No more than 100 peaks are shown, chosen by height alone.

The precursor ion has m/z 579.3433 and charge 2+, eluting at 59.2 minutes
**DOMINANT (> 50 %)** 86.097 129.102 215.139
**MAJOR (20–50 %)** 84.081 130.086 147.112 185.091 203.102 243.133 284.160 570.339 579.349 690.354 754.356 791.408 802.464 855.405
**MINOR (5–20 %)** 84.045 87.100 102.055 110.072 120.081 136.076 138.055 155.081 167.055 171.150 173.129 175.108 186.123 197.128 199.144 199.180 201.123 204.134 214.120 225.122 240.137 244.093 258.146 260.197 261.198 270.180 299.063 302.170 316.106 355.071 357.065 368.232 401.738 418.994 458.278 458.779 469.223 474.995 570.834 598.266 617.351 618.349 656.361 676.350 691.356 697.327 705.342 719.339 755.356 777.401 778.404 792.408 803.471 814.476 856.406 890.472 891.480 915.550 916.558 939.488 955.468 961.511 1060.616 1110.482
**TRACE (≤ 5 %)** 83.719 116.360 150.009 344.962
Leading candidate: ELIGKVEELK (99%)
Molecular formula: C52H92N12O17
Mass error: +1.5 ppm
Bonds covered: 5 of 9
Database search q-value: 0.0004
Organism: Bacillus atrophaeus
Stretches of unproven order: E1-L2, G4-K5, V6-E8
What each peak is: y1 at 147.112; y2 at 260.197; y5 at 617.351; y7 at 802.464; y7 2+ at 401.738; y8 at 915.550; y8 2+ at 458.278; b2 at 243.133; y1-H2O at 129.102; y1-NH3 at 130.086; b2-H2O at 225.122; a1 at 102.055; a2 at 215.139; parent-H2O 2+ at 570.339; parent-NH3 2+ at 570.834; immonium E-H2O at 84.045; immonium K-NH3 at 84.081; immonium L/I at 86.097; immonium L/I M+1 at 87.100; y2 M+1 at 261.198; y8 2+ M+1 at 458.779; y5 M+1 at 618.349; y7 M+1 at 803.471; y8 M+1 at 916.558

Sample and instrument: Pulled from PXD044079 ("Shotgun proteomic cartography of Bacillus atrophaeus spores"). Material from Bacillus atrophaeus ATCC 9372 was analysed. Experimental condition: strain: ATCC 9372; material: spores; extract: SDS-PAGE single band, trypsin digest. Protease used: trypsin. Instrument for these spectra: Q Exactive HF.